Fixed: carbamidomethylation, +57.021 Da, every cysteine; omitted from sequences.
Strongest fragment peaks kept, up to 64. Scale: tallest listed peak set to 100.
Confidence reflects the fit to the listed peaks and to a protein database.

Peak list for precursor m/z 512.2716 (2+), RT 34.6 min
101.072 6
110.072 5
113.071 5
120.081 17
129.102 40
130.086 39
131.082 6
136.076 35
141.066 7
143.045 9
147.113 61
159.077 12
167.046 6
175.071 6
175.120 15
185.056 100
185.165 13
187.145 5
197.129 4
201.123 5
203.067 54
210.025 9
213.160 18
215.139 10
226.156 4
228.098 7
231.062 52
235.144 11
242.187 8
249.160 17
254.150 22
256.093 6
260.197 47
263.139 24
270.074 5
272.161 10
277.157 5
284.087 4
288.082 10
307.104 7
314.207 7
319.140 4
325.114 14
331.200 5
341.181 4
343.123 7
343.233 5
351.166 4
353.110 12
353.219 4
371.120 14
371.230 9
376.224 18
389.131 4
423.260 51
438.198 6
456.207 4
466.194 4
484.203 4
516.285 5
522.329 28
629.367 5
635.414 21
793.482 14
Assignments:
147.113 → y1+
203.067 → a2+
231.062 → b2+
423.260 → y3+
260.197 → y2+
129.102 → y1-H2O+
130.086 → y1-NH3+
136.076 → Imm-Y
522.329 → y4+
263.139 → internal VY
254.150 → internal GTL-H2O
635.414 → y5+
376.224 → internal LVY
213.160 → internal LV
249.160 → internal YL-CO
793.482 → y7+
371.120 → b4-H2O+
185.165 → internal LV-CO
159.077 → internal GT
235.144 → internal VY-CO
215.139 → internal TL
272.161 → internal GTL
288.082 → b3+
371.230 → internal GTLV
242.187 → y2-H2O+
141.066 → internal GT-H2O
314.207 → internal TLV
131.082 → internal GT-CO
270.074 → b3-H2O+
277.157 → internal YL
187.145 → internal TL-CO
484.203 → b5-H2O+
197.129 → internal TL-H2O
389.131 → b4+
Peptide matches: {"DDGTLVYLK": 0.99}
PTMs: none; Calculated monoisotopic mass: 1022.5284 Da; Matched intensity: 70%; Backbone bonds with an ion: 7 of 8; From protein: Cilia- and flagella-associated protein 43 (CFAP43, Q8NDM7); Protein's organism: Homo sapiens; Measured neutral mass: 1022.529 Da; Residues whose order the peaks leave open: none

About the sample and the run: This one is from Homo sapiens. Sample details: material: ejaculated spermatozoa. The proteins had been digested by trypsin. Fragmentation: HCD.